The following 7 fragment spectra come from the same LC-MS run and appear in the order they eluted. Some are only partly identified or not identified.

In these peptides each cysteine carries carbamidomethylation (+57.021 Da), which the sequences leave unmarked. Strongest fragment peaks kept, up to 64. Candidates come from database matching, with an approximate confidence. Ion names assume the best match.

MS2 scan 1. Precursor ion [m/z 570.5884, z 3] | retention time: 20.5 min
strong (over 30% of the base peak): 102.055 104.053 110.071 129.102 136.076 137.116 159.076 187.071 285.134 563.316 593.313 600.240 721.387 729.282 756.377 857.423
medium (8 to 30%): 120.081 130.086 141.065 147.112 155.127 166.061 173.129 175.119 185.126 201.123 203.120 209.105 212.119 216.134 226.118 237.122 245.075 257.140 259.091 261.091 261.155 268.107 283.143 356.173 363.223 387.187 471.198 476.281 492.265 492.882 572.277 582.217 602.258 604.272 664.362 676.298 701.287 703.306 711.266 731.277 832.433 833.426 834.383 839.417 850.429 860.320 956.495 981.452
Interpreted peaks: 147.112 is y1 +K, 261.155 is y2 +N, 476.281 is y4 +SK, 563.316 is y5 +S, 664.362 is y6 +T, 721.387 is y7 +G, 850.429 is y8 +E, 285.134 is b2 +FH, 356.173 is b3 +A, 471.198 is b4 +D, 600.240 is b5 +E, 729.282 is b6 +E, 860.320 is b7 +M, 129.102 is y1-H2O, 130.086 is y1-NH3, 711.266 is b6-H2O, 257.140 is a2, 701.287 is a6, 102.055 is imm E, 104.053 is imm M, 110.071 is imm H, 120.081 is imm F
Peptide call: FHADEEMEGTSSKNK, 0.99

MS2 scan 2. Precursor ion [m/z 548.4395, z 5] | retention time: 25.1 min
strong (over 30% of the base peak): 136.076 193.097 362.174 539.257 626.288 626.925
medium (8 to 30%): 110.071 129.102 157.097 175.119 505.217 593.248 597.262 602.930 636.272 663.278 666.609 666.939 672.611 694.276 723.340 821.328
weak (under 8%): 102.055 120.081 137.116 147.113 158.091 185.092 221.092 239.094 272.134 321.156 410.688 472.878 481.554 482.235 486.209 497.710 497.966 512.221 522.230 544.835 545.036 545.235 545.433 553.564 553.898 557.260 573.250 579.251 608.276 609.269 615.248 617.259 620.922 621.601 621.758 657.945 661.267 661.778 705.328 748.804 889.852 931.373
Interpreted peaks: 175.119 is y1 +R, 482.235 is y4 +GSY, 539.257 is y5 +G, 626.288 is y6 +S, 723.340 is y7 +P, 362.174 is y7++, 221.092 is b2 +GY, 579.251 is b5 +SDR, 694.276 is b6 +D, 621.758 is b11++, 505.217 is b13+++ +RD, 626.925 is b16+++ +YSD, 672.611 is b17+++ +H, 158.091 is y1-NH3, 321.156 is y2-NH3, 522.230 is y5-NH3, 608.276 is y6-H2O, 705.328 is y7-H2O, 661.778 is y12-H2O++, 748.804 is b13-NH3++, 931.373 is b16-NH3++, 193.097 is a2, 544.835 is p-H2O^5, 545.036 is p-NH3^5, 157.097 is PS-CO internal, 185.092 is PS internal, 272.134 is DR internal, 110.071 is imm H, 136.076 is imm Y, 545.235 is p-NH3^5 M+1, 545.433 is p-NH3^5 M+2
Peptide call: GYSDRDGYGRDRDYSDHPSGGSYR, 0.90

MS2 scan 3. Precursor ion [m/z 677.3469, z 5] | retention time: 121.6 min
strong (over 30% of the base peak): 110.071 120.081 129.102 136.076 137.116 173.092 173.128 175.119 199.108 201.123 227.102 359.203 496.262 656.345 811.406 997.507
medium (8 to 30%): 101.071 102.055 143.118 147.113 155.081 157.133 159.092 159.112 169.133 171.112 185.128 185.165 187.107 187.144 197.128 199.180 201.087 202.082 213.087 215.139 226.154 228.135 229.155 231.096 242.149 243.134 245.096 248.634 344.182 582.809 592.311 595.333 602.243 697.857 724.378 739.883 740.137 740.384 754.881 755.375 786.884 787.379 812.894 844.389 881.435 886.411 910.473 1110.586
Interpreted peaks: 175.119 is y1 +R, 359.203 is y3 +PS, 496.262 is y4 +H, 248.634 is y4++, 595.333 is y5 +V, 724.378 is y6 +E, 811.406 is y7 +S, 910.473 is y8 +V, 997.507 is y9 +S, 1110.586 is y10 +I, 201.087 is b2 +EA, 102.055 is a1, 173.092 is a2, 344.182 is TEL internal, 110.071 is imm H, 136.076 is imm Y
Peptide call: EAPEPM[+15.9949]ELDGPKGTGYIKTELISVSEVHPSR, 0.90

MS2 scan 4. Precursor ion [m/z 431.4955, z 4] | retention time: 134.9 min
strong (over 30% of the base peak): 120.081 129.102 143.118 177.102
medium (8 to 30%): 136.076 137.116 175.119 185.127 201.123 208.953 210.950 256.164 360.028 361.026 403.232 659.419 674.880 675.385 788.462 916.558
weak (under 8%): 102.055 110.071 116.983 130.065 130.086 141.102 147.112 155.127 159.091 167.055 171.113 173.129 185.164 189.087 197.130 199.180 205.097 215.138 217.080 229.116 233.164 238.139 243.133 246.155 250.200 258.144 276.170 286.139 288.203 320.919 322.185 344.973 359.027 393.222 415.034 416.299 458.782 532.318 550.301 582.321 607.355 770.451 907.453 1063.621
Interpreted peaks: 175.119 is y1 +R, 288.203 is y2 +L, 416.299 is y3 +K, 659.419 is y6 +GSV, 788.462 is y7 +E, 916.558 is y8 +K, 458.782 is y8++, 1063.621 is y9 +F, 532.318 is y9++, 674.880 is y12++ +GDI, 171.113 is b2 +GI, 770.451 is y7-H2O, 143.118 is a2, 177.102 is GF-CO internal, 201.123 is DI-CO internal, 205.097 is GF internal, 229.116 is DI internal, 258.144 is KE internal, 276.170 is FK internal, 286.139 is GDI internal, 102.055 is imm E, 120.081 is imm F, 675.385 is y12++ M+1
Peptide call: GIGFGDIFKEGSVKLR, 0.99

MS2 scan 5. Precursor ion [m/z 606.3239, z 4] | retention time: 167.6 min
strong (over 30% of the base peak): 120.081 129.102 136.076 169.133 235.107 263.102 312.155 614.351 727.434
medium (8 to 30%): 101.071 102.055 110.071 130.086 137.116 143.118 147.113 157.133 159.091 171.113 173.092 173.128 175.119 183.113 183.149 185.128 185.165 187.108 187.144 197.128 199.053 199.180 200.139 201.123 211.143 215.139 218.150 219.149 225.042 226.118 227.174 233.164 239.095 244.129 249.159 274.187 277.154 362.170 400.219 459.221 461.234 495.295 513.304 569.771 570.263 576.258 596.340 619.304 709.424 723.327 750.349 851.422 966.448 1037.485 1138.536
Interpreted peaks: 147.113 is y1 +K, 218.150 is y2 +A, 461.234 is y4 +EN, 576.258 is y5 +D, 723.327 is y6 +F, 362.170 is y6++, 851.422 is y7 +K, 966.448 is y8 +D, 1037.485 is y9 +A, 1138.536 is y10 +T, 569.771 is y10++, 619.304 is y11++ +V, 750.349 is y13++ +DF, 400.219 is b4, 513.304 is b5 +I, 614.351 is b6 +T, 727.434 is b7 +L, 129.102 is y1-H2O, 130.086 is y1-NH3, 200.139 is y2-H2O, 201.123 is y2-NH3, 495.295 is b5-H2O, 596.340 is b6-H2O, 709.424 is b7-H2O, 244.129 is a3, 169.133 is PV-CO internal, 173.092 is TA internal, 183.149 is LP-CO internal, 187.144 is IT-CO internal, 197.128 is PV internal, 211.143 is LP internal, 215.139 is IT internal, 235.107 is DF-CO internal, 263.102 is DF internal, 312.155 is PVD internal, 459.221 is PVDF internal, 102.055 is imm E, 120.081 is imm F
Peptide call: N[+0.9840]GVKITLPVDFVTADKFDENAK, 0.99

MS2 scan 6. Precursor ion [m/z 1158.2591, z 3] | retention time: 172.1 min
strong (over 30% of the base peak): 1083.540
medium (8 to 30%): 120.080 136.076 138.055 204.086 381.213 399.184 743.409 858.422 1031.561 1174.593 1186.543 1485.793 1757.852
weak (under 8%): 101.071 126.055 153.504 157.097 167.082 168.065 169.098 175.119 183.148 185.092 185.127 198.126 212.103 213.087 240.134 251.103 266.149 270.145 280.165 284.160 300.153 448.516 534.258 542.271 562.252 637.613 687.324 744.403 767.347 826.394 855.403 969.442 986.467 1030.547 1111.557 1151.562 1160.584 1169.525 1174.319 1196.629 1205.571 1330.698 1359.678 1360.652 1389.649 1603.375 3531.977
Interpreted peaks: 175.119 is y1 +R, 280.165 is y5++, 743.409 is y7 +SP, 858.422 is y8 +D, 1083.540 is y10 +PQ, 542.271 is y10++, 1196.629 is y11 +I, 1359.678 is y12 +Y, 1757.852 is y16, 240.134 is b3-H2O, 1186.543 is b13-H2O, 266.149 is PSV-H2O internal, 284.160 is PSV internal, 399.184 is PSVD internal, 562.252 is PSVDY internal, 101.071 is imm Q, 136.076 is imm Y
Peptide call: SLGGSSLTETEAAPSLTLPSVDYIPQDSPTPSVR, 0.60

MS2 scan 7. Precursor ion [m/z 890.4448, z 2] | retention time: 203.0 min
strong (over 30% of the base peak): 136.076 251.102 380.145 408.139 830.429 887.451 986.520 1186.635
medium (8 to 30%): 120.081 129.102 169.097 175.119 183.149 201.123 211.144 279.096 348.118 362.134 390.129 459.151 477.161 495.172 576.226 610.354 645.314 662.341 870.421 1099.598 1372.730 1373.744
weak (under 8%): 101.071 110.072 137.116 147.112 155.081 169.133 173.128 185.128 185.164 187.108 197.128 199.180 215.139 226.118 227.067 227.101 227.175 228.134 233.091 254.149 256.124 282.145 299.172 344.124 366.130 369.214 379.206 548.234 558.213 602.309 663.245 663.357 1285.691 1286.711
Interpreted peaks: 175.119 is y1 +R, 379.206 is y3 +GF, 662.341 is y5 +PW, 830.429 is y7 +PA, 887.451 is y8 +G, 986.520 is y9 +V, 1099.598 is y10 +L, 1186.635 is y11 +S, 1285.691 is y12 +V, 1372.730 is y13 +S, 645.314 is y5-NH3, 870.421 is y8-NH3, 155.081 is GP internal, 169.097 is PA internal, 173.128 is SL-CO internal, 187.108 is SV internal, 201.123 is SL internal, 226.118 is GPA internal, 233.091 is YS-H2O internal, 251.102 is YS internal, 254.149 is VGP internal, 120.081 is imm F, 136.076 is imm Y, 1373.744 is y13 M+1
Peptide call: [+43.0058]-SNYSVSLVGPAPWGFR, 0.99

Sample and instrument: The material is from Homo sapiens. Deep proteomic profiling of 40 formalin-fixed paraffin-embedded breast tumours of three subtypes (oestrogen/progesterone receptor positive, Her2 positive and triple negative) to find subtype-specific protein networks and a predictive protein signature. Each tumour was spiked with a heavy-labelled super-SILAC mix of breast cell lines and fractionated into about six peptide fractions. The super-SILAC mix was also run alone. Sample details: material: breast tumour tissue (FFPE) spiked with super-SILAC mix. Proteolysis: trypsin. The technique used to fragment the peptides was HCD.